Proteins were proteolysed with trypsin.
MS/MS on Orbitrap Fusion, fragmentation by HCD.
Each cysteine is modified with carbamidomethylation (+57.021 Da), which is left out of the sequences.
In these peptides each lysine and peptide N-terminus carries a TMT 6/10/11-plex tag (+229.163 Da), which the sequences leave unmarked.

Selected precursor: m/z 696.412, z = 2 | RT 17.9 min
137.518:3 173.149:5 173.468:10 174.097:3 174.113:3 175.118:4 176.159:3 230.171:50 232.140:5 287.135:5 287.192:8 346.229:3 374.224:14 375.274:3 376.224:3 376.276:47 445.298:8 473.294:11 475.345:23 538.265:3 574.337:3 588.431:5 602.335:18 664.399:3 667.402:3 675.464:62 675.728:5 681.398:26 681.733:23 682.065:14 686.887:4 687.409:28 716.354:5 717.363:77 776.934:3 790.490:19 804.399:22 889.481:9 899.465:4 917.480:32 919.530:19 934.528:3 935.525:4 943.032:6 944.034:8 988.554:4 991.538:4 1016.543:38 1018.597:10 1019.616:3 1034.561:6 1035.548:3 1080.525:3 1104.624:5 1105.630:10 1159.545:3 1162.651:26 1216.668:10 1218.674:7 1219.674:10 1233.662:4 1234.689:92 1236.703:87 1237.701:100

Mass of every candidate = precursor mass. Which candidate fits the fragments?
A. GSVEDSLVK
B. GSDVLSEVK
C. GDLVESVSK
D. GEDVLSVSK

Choose A, GSVEDSLVK. The number of matched b and y ions is 16 for A, 8 for B, 4 for C and 4 for D.

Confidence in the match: 99%
Matched peaks: {"b5": 717.363, "y4": 675.464, "cleaved tag": 230.171, "y1": 376.276, "b8": 1016.543, "b7": 917.480, "prec-18(2+)": 687.409, "y2": 475.345, "b6": 804.399, "y6": 919.530, "y5": 790.490, "b4": 602.335, "b2": 374.224, "b3": 473.294, "y7": 1018.597, "y8": 1105.630, "a7": 889.481, "a3": 445.298, "b1": 287.192, "y3": 588.431, "b7-18": 899.465, "a8": 988.554, "a4": 574.337, "a2": 346.229}